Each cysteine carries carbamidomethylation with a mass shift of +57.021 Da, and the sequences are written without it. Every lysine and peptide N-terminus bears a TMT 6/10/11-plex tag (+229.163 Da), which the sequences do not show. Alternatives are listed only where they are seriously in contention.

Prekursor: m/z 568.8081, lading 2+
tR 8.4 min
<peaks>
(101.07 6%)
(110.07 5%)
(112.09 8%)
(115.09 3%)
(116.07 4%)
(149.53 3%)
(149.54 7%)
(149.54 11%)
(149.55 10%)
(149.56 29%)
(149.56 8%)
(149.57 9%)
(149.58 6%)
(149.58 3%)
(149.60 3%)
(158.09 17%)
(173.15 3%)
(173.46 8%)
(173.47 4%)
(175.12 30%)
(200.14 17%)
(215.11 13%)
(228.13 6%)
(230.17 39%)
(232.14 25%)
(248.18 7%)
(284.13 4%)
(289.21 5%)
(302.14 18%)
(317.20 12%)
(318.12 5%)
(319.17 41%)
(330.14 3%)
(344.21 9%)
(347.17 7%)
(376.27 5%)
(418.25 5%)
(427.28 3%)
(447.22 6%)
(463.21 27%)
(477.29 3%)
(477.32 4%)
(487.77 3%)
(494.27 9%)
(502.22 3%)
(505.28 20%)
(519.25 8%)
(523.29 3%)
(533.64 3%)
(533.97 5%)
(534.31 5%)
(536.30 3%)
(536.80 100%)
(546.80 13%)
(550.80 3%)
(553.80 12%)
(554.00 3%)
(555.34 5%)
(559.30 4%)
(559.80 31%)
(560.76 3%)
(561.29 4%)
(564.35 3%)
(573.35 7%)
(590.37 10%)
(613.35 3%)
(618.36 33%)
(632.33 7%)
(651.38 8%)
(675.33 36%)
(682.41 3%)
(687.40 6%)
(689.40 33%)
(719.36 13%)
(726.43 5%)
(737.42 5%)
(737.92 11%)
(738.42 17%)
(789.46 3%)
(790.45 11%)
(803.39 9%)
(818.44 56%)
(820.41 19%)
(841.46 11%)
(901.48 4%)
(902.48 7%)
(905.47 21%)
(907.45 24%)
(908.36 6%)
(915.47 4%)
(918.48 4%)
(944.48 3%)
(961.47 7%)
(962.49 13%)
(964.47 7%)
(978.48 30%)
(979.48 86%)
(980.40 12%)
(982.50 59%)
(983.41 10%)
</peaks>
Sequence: STSIAESGR
How sure: 99%
Other candidates: none found
Chemical formula: C43[13C]4H82N13[15N]O18
Error: -1.7 ppm
Explained intensity: 39%
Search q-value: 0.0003
Protein match: Copper homeostasis protein cutC homolog (CTHT_0064910, G0SG37)
Residues: 554-562
Species: Chaetomium thermophilum
Neutral mass: 1135.602 Da
Peak labels:
112.09,imm R-NH3
158.09,y(1)-NH3
175.12,y(1)
215.11,y(2)-NH3
230.17,cleaved tag
232.14,y(2)
289.21,a(1)
302.14,y(3)-NH3
317.20,b(1)
319.17,y(3)
418.25,b(2)
477.29,a(3)
502.22,y(5)-NH3
505.28,b(3)
519.25,y(5)
559.80,prec-H2O++
590.37,a(4)
618.36,b(4)
632.33,y(6)
689.40,b(5)
719.36,y(7)
790.45,a(6)
803.39,y(8)-NH3
818.44,b(6)
820.41,y(8)
905.47,b(7)
944.48,b(8)-H2O
962.49,b(8)

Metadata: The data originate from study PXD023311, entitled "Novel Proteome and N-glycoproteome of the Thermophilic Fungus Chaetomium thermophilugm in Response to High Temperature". Species of origin: Thermochaetoides thermophila. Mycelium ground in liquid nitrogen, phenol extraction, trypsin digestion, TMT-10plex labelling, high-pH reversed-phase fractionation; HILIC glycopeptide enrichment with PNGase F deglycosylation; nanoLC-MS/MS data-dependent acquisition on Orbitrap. Recorded for this sample: strain: CGMCC 3.17990; material: mycelium; medium: CCM medium; time: 3 days growth; temperature: 30, 50 and 55 °C mixed in one TMT set; fraction: 11. Peptides were generated by digestion with trypsin. These are HCD spectra acquired on Q Exactive Plus.